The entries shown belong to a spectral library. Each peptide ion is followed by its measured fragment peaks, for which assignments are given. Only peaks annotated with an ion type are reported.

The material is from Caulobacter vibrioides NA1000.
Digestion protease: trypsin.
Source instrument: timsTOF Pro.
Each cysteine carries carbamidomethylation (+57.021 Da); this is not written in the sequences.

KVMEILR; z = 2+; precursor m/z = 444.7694
228.169 (1) "b2"
261.092 (4) "ME internal"
271.175 (3) "y2-NH3"
288.200 (4) "y2"
338.206 (1) "EIL-H2O internal"
356.220 (1) "EIL internal"
360.158 (6) "VME internal"
374.175 (1) "MEI internal"
384.265 (2) "y3-NH3"
401.288 (11) "y3"
471.225 (1) "b4-NH3"
473.240 (2) "VMEI internal"
488.263 (2) "b4"
512.319 (3) "y4-H2O"
513.303 (2) "y4-NH3"
530.328 (18) "y4"
661.369 (100) "y5"
742.415 (2) "y6-H2O"
760.439 (54) "y6"
888.535 (5) "prec"
Estimated confidence: 0.99

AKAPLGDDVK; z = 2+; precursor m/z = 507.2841
246.180 (8) "y2"
253.164 (6) "b3-H2O"
271.174 (11) "b3"
361.207 (7) "y3"
372.200 (4) "y7^2"
383.194 (4) "PLGD internal"
387.153 (3) "GDDV internal"
401.166 (4) "LGDD internal"
471.765 (5) "y9^2"
476.234 (3) "y4"
481.308 (5) "b5"
498.219 (21) "PLGDD internal"
515.250 (3) "y5-H2O"
533.257 (18) "y5"
646.340 (11) "y6"
725.380 (3) "y7-H2O"
743.393 (100) "y7"
768.390 (9) "b8"
796.412 (2) "y8-H2O"
814.429 (67) "y8"
1013.559 (19) "prec"
Estimated confidence: 0.99